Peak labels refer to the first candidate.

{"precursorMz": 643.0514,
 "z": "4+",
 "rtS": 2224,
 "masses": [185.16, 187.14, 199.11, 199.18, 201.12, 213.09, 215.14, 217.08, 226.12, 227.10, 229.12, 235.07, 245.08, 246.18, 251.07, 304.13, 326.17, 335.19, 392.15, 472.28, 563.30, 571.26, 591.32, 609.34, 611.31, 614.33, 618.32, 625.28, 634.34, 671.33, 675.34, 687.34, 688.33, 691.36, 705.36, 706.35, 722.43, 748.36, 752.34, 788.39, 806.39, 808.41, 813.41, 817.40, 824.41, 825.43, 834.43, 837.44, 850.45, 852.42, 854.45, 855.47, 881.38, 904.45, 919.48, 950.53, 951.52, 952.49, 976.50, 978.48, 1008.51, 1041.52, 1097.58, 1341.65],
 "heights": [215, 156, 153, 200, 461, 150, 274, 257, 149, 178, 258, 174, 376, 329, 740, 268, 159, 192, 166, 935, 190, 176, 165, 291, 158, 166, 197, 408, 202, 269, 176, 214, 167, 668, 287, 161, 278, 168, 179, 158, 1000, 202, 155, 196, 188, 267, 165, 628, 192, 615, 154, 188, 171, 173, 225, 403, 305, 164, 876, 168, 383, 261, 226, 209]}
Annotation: 246.18 [y2 +VK], 472.28 [y4 +PE], 609.34 [y5 +H], 722.43 [y6 +L], 837.44 [y7 +D], 950.53 [y8 +L], 1097.58 [y9 +F], 1341.65 [y11 +DE], 671.33 [y11 2+], 235.07 [b2 +SM(+15.99)], 752.34 [b6], 881.38 [b7 +E], 591.32 [y5-H2O], 688.33 [b6-CH4SO], 326.17 [PEV internal], 392.15 [DEF internal]
ID: SM(+15.99)KPYEEM(+15.99)SIDEFLDLHPEVK
Probability correct: 99%
Monoisotopic mass: 2568.1764 Da
Precursor error: +0.0 ppm
Explained intensity: 26%
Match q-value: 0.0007

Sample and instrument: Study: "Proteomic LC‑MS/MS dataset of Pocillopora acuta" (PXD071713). Species: Pocillopora acuta. Proteolysis was carried out with trypsin. MS2 spectra: HCD, acquired on Q Exactive HF.